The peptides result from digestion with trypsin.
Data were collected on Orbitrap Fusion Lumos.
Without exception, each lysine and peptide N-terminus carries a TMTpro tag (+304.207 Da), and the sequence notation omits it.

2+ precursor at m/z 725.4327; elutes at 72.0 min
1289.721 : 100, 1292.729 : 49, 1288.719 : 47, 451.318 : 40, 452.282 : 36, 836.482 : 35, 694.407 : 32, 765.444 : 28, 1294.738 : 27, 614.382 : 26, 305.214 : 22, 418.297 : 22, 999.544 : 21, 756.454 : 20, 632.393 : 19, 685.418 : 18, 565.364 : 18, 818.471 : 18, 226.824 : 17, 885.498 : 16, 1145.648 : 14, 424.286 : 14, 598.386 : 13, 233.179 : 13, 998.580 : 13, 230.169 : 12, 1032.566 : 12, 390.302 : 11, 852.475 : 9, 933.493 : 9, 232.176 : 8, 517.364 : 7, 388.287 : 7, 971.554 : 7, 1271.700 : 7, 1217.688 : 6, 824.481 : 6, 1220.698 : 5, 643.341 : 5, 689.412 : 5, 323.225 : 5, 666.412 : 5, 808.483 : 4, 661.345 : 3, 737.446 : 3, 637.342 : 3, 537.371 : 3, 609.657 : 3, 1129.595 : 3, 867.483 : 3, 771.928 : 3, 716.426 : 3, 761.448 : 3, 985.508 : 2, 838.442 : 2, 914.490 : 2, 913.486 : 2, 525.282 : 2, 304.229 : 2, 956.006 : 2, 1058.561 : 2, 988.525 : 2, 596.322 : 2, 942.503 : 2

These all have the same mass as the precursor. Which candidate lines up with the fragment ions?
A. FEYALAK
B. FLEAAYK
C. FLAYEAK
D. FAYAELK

FLEAAYK, option B.

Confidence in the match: 0.99
Matched peaks: intact tag at 305.214 | a1 at 424.286 | y1 at 451.318 | b1 at 452.282 | a2 at 537.371 | b2 at 565.364 | y2 at 614.382 | a3 at 666.412 | y3 at 685.418 | b3 at 694.407 | prec-18^2 at 716.426 | a4 at 737.446 | y4 at 756.454 | b4 at 765.444 | a5 at 808.483 | b5-18 at 818.471 | b5 at 836.482 | y5-18 at 867.483 | y5 at 885.498 | a6 at 971.554 | y6 at 998.580 | b6 at 999.544